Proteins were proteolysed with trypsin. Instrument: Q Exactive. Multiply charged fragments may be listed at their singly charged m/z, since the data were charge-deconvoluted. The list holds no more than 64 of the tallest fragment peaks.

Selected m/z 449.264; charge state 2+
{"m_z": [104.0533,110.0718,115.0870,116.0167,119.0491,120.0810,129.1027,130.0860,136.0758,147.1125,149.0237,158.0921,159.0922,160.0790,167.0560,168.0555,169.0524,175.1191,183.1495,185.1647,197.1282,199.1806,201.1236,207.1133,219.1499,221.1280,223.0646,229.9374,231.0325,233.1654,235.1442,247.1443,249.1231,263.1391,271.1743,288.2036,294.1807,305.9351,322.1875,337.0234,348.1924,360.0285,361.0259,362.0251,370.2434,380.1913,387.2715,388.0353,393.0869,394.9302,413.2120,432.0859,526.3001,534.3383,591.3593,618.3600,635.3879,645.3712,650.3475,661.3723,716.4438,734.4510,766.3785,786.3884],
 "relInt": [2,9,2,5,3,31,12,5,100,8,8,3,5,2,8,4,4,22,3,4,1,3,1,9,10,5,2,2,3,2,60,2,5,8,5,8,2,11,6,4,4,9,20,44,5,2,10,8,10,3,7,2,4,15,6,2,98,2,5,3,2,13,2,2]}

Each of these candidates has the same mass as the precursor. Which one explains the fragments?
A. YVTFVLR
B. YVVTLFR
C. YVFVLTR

Option A.

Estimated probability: 99%
Peaks accounted for: y1+ = 175.12, y2+ = 288.20, y3+ = 387.27, y4+ = 534.34, y5+ = 635.39, y6+ = 734.45, b2+ = 263.14, y1-NH3+ = 158.09, y2-NH3+ = 271.17, y3-NH3+ = 370.24, y5-NH3+ = 618.36, y6-H2O+ = 716.44, a2+ = 235.14, internal VT = 201.12, internal FV-CO = 219.15, internal TF-CO = 221.13, internal FV = 247.14, internal TF = 249.12, internal VTF = 348.19, imm F = 120.08, imm Y = 136.08